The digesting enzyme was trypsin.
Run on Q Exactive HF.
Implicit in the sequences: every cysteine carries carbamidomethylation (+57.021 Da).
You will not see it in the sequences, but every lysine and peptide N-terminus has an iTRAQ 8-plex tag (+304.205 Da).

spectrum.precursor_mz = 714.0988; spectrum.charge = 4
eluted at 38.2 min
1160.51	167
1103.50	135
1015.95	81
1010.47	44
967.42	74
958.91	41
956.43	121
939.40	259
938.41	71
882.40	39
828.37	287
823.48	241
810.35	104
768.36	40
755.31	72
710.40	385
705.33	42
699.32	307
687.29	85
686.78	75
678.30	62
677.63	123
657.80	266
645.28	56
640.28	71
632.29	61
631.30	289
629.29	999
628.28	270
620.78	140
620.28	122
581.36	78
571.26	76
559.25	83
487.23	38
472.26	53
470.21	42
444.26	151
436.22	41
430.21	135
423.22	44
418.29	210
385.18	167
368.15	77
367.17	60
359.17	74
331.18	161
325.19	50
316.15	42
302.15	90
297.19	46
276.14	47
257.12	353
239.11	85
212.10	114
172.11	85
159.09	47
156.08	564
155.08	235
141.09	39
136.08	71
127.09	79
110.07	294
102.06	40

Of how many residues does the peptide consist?
21 residues long.

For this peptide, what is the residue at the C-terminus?
Arginine, i.e. R.

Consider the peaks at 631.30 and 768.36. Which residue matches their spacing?
Here the gap is 137.06, a match for histidine (H) with its residue mass of 137.06.

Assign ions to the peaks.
{"y5": 631.30, "y5^2": 316.15, "y6 +H": 768.36, "y7 +N": 882.40, "y8 +Q": 1010.47, "y11^2 +SCD": 686.78, "y12^2 +H": 755.31, "y16^2": 967.42, "y16^3": 645.28, "y17^2 +P": 1015.95, "y17^3": 677.63, "b1 +L": 418.29, "b2 +Y": 581.36, "b3 +E": 710.40, "b4 +L": 823.48, "y16-17^2": 958.91, "internal-PPVE": 423.22, "immonium E": 102.06, "immonium H": 110.07, "immonium Y": 136.08}

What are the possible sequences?
LYELPPVEVHSCDQNHPCQAR (99%)

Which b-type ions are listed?
b1, b2, b3 and b4.

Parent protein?
Uncharacterized protein (C7M84_005657, A0A423TH11), residues 37 to 57.